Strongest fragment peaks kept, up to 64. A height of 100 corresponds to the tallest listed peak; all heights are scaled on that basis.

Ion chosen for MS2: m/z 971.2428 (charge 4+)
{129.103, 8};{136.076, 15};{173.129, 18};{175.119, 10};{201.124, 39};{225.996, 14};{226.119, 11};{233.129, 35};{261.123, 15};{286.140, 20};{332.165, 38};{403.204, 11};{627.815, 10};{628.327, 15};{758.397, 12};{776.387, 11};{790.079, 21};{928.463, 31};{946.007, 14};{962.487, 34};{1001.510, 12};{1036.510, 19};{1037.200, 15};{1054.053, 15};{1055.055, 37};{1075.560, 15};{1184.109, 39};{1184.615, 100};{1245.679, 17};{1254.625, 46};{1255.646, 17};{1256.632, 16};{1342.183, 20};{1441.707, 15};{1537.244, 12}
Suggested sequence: SLMAPYLPQGAAGGGGSPYSEGGALYALGLIHANHGEGIK
How sure: 0.90
Calculated mass: 3880.9207 Da; Error: +5.5 ppm; Matched intensity: 51%; Bond coverage: 11 of 39; Protein match: 26S proteasome non-ATPase regulatory subunit 1 homolog (LOC101259750, A0A3Q7HGF9); Residues: 426-465; Precursor neutral mass: 3880.942 Da; Stretches of unproven order: S1-L2, P5-L7, P8-Q9, G10-S17, P18-Y19, S20-E21, G22-L28, G29-L30, H32-K40
Peak assignments:
| m/z | ion |
|---|---|
| 1184.615 | y23++ isotope |
| 1184.109 | y23++ |
| 201.124 | b2 |
| 332.165 | b3 |
| 962.487 | y9 |
| 173.129 | a2 |
| 1245.679 | y12 |
| 136.076 | imm(Y) |
| 1075.560 | y10 |
| 1054.053 | y21++ |
| 946.007 | y19++ |
| 758.397 | b7-H2O |
| 1001.510 | b9 |
| 776.387 | b7 |
| 403.204 | b4 |
| 129.103 | y1-H2O |

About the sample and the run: Source organism: Solanum lycopersicum. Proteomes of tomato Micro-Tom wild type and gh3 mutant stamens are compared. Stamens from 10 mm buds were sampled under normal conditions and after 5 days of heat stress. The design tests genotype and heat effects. Sample conditions: strain: Micro-Tom; material: stamens from 10 mm floral buds. The protease used was trypsin. The instrument in this experiment was Q Exactive.